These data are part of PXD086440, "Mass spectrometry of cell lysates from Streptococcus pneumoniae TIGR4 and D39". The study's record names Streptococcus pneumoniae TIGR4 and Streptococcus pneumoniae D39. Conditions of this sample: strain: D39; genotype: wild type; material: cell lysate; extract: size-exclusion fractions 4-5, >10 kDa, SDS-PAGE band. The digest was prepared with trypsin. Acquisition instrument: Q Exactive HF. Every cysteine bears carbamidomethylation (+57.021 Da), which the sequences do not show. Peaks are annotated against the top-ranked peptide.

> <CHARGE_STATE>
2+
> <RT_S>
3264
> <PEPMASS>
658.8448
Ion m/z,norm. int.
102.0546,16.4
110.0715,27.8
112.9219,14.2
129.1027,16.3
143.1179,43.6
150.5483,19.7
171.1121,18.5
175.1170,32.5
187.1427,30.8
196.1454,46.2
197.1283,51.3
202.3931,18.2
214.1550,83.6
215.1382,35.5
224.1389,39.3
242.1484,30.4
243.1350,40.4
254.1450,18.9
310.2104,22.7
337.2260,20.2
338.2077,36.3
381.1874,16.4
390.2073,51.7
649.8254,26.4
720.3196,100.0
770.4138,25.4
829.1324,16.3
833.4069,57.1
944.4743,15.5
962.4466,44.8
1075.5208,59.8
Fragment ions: Imm-E at 102.05; y1 at 175.12; a2 at 214.16; b2-H2O at 224.14; b2 at 242.15; b3-H2O at 337.23; b3-NH3 at 338.21; y3 at 390.21; precursor-H2O++ at 649.83; y6 at 720.32; y7 at 833.41; y8 at 962.45; y9 at 1075.52
Putative peptide: QLLEISQDTNR
Reliability: confident, 99%
Not ruled out: nothing close
Mods: none
Molecular formula: C54H93N17O21
Theoretical neutral mass: 1315.6732 Da
Precursor error: +1.4 ppm
Matched intensity: 56%
Backbone bonds with an ion: 6 of 10
Organism: Streptococcus pneumoniae
Residues whose order the peaks leave open: Q1-L2, S6-D8, T9-N10